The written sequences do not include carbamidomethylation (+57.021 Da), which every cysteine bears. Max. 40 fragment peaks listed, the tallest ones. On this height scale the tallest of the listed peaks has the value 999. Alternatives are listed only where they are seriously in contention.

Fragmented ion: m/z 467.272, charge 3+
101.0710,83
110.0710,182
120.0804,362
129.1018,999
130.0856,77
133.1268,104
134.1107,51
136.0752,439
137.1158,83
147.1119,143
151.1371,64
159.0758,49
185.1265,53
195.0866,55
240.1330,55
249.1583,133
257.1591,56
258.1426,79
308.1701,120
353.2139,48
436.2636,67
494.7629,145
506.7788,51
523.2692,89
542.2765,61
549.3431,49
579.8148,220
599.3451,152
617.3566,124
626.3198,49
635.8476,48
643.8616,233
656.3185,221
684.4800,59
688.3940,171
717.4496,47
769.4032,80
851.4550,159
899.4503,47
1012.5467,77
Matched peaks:
- 147.1119: y1
- 617.3566: y5
- 688.3940: y6
- 851.4550: y7
- 494.7629: y8(2+)
- 523.2692: y9(2+)
- 579.8148: y10(2+)
- 643.8616: y11(2+)
- 549.3431: b5
- 1012.5467: b9
- 506.7788: b9(2+)
- 129.1018: y1-H2O
- 130.0856: y1-NH3
- 257.1591: y2-H2O
- 258.1426: y2-NH3
- 599.3451: y5-H2O
- 195.0866: GH internal
- 308.1701: LGH internal
- 436.2636: KLGH internal
- 101.0710: immonium Q
- 110.0710: immonium H
- 136.0752: immonium Y
Proposed peptides: {"IKLGHYATQLQK": 0.99}
Mods: none | Calculated mass: 1398.7983 Da | Species: Homo sapiens | Observed mass: 1398.794 Da | Stretches of unproven order: T8-Q9, L10-Q11

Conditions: Sample source (organism): Homo sapiens. Recorded for this sample: extract: whole proteome; method: triplex SILAC (light/medium/heavy), basic reversed-phase fractionation, Q Exactive; silac mix: light lenalidomide 1 uM, medium lenalidomide 10 uM, heavy DMSO; fraction: 14. Cleavage enzyme: trypsin. Fragmented using HCD.